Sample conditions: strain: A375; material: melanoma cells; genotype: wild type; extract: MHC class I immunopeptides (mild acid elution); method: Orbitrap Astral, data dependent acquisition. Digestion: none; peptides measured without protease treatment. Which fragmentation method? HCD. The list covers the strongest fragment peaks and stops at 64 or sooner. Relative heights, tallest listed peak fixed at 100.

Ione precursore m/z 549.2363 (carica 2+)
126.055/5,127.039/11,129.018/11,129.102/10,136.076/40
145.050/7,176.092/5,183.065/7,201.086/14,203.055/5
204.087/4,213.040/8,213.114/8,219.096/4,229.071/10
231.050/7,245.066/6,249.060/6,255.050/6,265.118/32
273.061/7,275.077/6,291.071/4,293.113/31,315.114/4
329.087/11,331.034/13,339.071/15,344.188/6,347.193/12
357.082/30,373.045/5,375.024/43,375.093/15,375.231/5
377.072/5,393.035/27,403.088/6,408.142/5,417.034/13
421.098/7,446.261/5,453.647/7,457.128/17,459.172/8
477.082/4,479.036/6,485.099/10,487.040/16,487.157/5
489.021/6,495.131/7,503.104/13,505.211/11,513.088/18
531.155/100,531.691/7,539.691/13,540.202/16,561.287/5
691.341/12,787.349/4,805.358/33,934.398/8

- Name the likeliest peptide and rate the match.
  YEDEDVKEA (high)

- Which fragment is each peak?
  imm. Y = 136.08; y2-H2O = 201.09; y2 = 219.10; a2 = 265.12; b2 = 293.11; y3 = 347.19; b3 = 408.14; y4 = 446.26; internal DEDV = 459.17; y5 = 561.29; y7-H2O = 787.35; y7 = 805.36; y8 = 934.40